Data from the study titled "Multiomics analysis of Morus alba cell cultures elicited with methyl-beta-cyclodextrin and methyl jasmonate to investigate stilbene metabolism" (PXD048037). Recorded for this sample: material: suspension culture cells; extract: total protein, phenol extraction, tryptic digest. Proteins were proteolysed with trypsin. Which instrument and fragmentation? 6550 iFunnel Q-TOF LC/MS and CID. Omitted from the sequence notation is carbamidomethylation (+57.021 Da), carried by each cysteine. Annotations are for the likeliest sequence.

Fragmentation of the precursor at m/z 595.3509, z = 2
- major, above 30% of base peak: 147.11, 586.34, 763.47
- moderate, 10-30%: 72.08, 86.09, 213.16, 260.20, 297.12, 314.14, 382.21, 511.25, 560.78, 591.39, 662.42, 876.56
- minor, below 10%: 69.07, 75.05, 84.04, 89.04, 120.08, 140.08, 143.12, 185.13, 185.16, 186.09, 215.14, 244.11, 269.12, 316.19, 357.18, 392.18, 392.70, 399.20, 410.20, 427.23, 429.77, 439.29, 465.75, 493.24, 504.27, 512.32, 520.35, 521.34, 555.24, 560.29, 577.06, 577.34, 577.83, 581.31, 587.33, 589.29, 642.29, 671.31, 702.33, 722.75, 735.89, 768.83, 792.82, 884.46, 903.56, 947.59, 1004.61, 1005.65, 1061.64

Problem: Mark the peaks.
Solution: 147.11: y1; 260.20: y2; 520.35: y4; 591.39: y5; 662.42: y6; 763.47: y7; 876.56: y8; 947.59: y9; 1004.61: y10; 1061.64: y11; 186.09: b2; 314.14: b4; 427.23: b5; 429.77: y8-18^2+; 297.12: b4-17; 410.20: b5-17; 511.25: b6-17; 581.31: b7-18; 586.34: precursor-18^2+; 185.13: int(AI); 215.14: int(IT); 84.04: imm Q-17; 86.09: imm L/I

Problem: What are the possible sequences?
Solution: QGGAITAALFLK - very strong, 99%

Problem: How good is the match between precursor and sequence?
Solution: Error +0.5 ppm vs. calculated m/z 595.3506.

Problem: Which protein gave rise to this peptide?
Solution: Leucine aminopeptidase 3 (L484_002874, W9RX96, Morus notabilis), residues 525 to 536.